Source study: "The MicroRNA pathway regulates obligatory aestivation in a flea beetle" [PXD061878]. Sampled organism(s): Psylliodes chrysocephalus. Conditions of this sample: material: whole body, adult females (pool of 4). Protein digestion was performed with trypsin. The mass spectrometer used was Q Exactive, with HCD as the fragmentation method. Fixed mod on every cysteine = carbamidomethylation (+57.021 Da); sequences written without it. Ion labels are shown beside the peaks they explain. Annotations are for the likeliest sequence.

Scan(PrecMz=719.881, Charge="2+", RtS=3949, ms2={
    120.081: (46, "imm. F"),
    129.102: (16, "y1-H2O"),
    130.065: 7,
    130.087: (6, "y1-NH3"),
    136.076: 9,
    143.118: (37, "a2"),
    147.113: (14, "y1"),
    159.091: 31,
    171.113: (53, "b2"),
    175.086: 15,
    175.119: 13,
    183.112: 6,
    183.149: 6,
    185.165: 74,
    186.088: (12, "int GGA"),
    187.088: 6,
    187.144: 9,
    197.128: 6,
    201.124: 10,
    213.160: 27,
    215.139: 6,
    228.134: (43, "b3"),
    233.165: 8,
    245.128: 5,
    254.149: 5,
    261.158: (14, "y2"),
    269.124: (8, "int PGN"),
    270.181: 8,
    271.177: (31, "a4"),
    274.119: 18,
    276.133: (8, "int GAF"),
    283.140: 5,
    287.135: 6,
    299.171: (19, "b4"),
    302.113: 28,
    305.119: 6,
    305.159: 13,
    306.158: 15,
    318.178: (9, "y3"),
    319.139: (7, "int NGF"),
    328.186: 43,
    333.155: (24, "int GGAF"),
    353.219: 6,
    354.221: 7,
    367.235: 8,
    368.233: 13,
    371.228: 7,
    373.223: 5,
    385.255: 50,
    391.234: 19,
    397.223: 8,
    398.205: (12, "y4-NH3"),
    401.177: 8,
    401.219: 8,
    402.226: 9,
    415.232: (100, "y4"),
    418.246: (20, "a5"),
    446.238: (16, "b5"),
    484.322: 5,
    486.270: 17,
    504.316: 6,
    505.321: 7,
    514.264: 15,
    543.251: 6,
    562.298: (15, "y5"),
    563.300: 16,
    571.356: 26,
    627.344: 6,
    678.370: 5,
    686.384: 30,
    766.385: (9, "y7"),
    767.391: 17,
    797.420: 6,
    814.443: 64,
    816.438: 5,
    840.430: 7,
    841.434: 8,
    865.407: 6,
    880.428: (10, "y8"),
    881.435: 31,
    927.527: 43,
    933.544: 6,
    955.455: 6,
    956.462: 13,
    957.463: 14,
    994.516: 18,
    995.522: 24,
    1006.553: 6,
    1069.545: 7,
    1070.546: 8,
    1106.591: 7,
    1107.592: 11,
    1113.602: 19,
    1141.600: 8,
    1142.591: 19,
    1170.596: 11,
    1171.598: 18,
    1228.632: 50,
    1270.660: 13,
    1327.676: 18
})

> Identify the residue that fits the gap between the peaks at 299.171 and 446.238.
Observed difference: 147.067. Matching residue: phenylalanine (F). Residue mass: 147.068.

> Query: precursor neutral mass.
M = (m/z − 1.00728) × 2 = 1437.747 Da.

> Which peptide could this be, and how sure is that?
IGGAFLNGFFPGNK
ID confidence: 0.99

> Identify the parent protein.
Aspartate aminotransferase (PSYICH_LOCUS13423, A0A9P0D3T5), residues 134 to 147.

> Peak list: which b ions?
b2, b3, b4 and b5.

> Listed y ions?
y1, y2, y3, y4, y5, y7 and y8.